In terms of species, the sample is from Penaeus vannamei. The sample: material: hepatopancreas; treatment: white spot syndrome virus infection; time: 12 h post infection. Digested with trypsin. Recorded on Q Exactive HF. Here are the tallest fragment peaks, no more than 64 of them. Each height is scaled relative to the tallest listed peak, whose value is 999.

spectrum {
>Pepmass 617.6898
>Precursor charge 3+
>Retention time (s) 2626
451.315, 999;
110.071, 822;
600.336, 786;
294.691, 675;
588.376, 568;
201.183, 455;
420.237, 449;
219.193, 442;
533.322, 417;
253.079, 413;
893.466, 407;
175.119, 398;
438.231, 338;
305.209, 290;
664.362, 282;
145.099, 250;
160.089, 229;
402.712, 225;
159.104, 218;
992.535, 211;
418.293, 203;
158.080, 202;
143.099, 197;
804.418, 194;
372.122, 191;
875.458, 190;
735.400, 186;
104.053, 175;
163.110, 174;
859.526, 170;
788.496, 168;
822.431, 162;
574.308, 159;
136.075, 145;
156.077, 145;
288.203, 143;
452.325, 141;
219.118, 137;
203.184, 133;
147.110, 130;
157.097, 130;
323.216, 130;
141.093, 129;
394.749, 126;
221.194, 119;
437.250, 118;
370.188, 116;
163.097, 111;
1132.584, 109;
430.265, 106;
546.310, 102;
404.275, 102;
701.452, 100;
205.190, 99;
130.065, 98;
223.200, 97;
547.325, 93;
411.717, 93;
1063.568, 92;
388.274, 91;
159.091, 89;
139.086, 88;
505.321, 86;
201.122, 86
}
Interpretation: unknown
Neutral mass: 1850.048 Da